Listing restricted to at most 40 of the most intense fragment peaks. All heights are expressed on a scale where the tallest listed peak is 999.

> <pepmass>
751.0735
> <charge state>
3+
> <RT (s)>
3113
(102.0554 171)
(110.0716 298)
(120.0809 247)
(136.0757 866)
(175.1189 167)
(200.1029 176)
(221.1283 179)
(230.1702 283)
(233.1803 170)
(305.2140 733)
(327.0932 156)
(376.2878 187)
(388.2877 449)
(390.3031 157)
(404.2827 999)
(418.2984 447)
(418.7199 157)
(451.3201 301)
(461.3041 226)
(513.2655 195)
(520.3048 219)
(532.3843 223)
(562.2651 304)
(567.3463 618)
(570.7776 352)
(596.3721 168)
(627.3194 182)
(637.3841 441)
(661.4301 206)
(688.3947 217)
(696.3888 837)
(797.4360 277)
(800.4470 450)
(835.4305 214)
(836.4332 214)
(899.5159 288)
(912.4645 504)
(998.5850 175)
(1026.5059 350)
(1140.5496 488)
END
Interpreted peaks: 637.3841 y3 +K[TMTpro]GE; 800.4470 y4 +Y; 899.5159 y5 +V; 998.5850 y6 +V; 404.2827 b1 +[TMTpro]-V; 567.3463 b2 +Y; 696.3888 b3 +E; 797.4360 b4 +T; 912.4645 b5 +D; 1026.5059 b6 +N; 1140.5496 b7 +N; 376.2878 a1; 596.3721 int YK[TMTpro]; 102.0554 E immonium; 136.0757 Y immonium; 305.2140 intact tag
Sequence: [TMTpro]-VYETDNNIVVYK[TMTpro]GE
Estimated probability: 99%
Mods: a TMTpro tag on the N-terminus and a TMTpro tag on K12; Chemical formula: C89[13C]14H161N19[15N]4O32; Error: -1.9 ppm; Explained intensity: 57%; Bond coverage: 11 of 13; From protein: 6-pyruvoyl tetrahydrobiopterin synthase (PTS, Q03393); Residues: 132-145; Species: Homo sapiens

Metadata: The sample under study is from Homo sapiens. Experimental condition: strain: HEK293; material: cells; fraction: 8. Protease for the digest: trypsin. Fragment spectra were generated by HCD and measured on Q Exactive.